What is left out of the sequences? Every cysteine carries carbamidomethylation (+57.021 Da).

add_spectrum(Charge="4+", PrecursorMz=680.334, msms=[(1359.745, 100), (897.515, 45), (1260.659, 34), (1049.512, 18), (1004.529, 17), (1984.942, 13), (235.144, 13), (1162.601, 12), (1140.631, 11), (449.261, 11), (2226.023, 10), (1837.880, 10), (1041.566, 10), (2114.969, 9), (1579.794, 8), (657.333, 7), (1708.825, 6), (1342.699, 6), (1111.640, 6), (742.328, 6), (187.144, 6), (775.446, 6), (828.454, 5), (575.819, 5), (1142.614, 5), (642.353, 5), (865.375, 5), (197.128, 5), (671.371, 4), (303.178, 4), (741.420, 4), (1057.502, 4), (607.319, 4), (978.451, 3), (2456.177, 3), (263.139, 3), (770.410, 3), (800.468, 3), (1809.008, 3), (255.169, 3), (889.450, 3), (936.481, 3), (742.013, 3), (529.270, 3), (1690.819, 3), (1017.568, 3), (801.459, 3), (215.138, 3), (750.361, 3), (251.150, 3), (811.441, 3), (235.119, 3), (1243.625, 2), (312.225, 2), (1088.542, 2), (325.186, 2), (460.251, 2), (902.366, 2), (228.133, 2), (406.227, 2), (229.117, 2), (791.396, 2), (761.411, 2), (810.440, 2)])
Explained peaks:
235.144,a2
263.139,b2
303.178,y2
529.270,y4
657.333,y6
770.410,y7
1004.529,y9
1057.502,y18^2
1579.794,y14
1690.819,y15-H2O
1708.825,y15
1837.880,y16
1984.942,y17
2456.177,y21
Candidates, best first: {"VYTLQEFEEGMIHHPHLGAPEQR": "high, 99%"}
Mods: none
Theoretical neutral mass: 2717.3020 Da
Explained intensity: 20%
Backbone bonds with an ion: 11 of 22
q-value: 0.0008
From protein: C2 domain-containing protein (NEMVEDRAFT_v1g170650, A7SHC3)
Protein positions: 99-121
Protein's organism: Nematostella vectensis
Observed mass: 2717.307 Da

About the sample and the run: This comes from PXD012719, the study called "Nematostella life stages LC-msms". Origin (species): Nematostella vectensis. Eggs dejellied with cysteine; lysis in 8 M urea/ammonium bicarbonate, DTT/iodoacetamide, trypsin digestion, C18 StageTip desalting; nanoUHPLC 180-min gradient on 50 cm PepMap C18, Q Exactive Plus, data-dependent top-15 HCD. The protein sample was treated with trypsin for digestion. Fragment m/z values are singly charged equivalents where a charge could be assigned, and as recorded otherwise.